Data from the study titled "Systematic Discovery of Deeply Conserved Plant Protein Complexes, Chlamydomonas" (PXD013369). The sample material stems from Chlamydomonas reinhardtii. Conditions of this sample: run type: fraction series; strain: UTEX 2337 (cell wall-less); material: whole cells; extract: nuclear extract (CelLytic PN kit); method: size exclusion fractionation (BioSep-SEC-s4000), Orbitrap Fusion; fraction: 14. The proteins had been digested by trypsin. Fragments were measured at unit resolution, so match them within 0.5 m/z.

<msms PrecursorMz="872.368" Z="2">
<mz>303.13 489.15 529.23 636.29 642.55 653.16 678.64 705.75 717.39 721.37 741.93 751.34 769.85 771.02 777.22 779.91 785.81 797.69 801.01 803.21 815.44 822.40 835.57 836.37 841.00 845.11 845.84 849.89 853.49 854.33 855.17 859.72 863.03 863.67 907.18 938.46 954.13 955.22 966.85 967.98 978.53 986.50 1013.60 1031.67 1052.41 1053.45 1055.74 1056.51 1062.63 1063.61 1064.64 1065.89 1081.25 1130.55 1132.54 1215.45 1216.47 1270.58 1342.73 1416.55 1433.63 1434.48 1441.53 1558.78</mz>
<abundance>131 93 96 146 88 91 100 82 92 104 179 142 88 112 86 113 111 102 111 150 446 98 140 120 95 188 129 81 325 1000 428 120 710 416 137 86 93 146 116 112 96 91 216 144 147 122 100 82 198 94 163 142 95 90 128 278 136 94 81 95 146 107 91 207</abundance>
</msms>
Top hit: NPVW(diox)YDDADFADQR
Posterior probability: 90%
Mods: dioxidation on W4; Formula: C76H102N20O28; Calculated mass: 1742.7172 Da; Bonds covered: 9 of 13; Protein's organism: Chlamydomonas reinhardtii
Assigned peaks: 303.13 y2, 489.15 y4, 529.23 b4, 636.29 y5, 717.39 y11^2, 751.34 y6, 815.44 y13^2, 822.40 y7, 863.03 precursor-H2O^2, 1052.41 y9, 1053.45 y9 13C, 1215.45 y10, 1216.47 y10 13C, 1416.55 y11-NH3, 1433.63 y11, 1434.48 y11 13C, 1441.53 b12